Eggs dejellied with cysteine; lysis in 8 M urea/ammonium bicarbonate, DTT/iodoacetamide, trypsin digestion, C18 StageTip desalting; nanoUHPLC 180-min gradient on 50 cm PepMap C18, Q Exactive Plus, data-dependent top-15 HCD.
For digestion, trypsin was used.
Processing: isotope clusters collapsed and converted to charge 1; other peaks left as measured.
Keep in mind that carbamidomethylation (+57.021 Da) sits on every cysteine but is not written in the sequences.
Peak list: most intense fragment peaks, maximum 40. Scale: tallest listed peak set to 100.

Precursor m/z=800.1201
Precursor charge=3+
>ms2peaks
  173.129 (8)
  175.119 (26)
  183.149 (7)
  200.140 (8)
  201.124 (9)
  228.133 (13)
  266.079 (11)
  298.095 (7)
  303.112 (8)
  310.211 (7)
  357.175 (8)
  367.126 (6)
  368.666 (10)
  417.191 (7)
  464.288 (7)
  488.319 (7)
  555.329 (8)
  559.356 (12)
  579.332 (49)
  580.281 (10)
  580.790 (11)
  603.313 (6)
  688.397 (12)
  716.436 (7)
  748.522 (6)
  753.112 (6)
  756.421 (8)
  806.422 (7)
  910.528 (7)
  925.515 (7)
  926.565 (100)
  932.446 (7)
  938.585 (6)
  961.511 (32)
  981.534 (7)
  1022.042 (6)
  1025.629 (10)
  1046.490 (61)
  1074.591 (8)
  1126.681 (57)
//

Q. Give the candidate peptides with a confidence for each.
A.
#1 CHPFPPPVNLITVPLSLLLDR (probable)

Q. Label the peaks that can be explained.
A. 173.13 TV-CO internal | 175.12 y1+ | 200.14 NL-CO internal | 201.12 TV internal | 228.13 NL internal | 298.10 b2+ | 310.21 VPL internal | 368.67 b6++ | 417.19 b7++ | 555.33 y10-NH3++ | 580.28 b10++ | 716.44 y6+ | 926.57 y8+ | 932.45 b8+ | 1025.63 y9+ | 1046.49 b9+ | 1126.68 y10+